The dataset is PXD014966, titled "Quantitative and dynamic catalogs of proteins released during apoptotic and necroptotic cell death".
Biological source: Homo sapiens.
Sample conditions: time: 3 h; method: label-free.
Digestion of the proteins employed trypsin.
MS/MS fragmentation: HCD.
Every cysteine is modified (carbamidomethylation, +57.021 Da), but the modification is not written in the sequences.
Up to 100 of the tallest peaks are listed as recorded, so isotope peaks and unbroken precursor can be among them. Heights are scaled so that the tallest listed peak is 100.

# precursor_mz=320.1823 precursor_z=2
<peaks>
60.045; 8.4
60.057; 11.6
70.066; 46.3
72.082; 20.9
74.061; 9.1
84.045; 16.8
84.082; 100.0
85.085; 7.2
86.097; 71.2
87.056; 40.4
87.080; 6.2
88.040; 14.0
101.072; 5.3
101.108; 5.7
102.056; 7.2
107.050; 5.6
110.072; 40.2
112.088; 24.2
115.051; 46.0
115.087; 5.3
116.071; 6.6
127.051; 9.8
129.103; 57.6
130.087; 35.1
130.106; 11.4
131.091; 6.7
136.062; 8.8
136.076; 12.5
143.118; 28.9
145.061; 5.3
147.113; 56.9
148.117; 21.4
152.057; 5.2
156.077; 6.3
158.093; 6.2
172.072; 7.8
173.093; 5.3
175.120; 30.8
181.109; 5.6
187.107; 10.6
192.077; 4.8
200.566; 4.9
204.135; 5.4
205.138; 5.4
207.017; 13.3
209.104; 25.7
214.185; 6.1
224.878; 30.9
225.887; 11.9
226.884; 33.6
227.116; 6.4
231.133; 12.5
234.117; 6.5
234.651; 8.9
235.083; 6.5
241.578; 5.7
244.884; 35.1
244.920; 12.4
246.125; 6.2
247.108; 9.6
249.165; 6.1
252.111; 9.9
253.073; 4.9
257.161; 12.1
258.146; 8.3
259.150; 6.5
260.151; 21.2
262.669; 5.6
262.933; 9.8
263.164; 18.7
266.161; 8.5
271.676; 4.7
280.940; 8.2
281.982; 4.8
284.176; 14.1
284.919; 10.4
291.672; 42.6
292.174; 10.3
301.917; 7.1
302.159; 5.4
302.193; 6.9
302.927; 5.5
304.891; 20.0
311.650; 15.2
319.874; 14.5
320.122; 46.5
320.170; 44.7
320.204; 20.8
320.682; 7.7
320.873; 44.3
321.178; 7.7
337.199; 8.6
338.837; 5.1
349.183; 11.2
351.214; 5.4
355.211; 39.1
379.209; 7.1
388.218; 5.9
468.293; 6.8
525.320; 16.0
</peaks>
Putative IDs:
1) GGGIAHK (confidence 95%)
Chemical formula: C27H46N10O8
Calculated mass: 638.3500 Da
Intensity explained: 41%
Protein match: Branched-chain alpha-ketoacid dehydrogenase kinase (BCKDK, O14874)
Species: Homo sapiens
Neutral mass: 638.350 Da
Order taken from the database: none
Matched peaks: 147.113 y1, 284.176 y2, 355.211 y3, 468.293 y4, 234.651 y4²⁺, 525.320 y5, 263.164 y5²⁺, 291.672 y6²⁺, 115.051 b2, 172.072 b3, 129.103 y1-H2O, 130.087 y1-NH3, 266.161 y2-H2O, 337.199 y3-H2O, 87.056 a2, 379.209 internal GIAH, 84.082 imm K-NH3, 86.097 imm L/I, 101.108 imm K, 110.072 imm H, 85.085 imm K-NH3 M+1, 130.106 y1-H2O M+1, 131.091 y1-NH3 M+1, 292.174 y6²⁺ M+1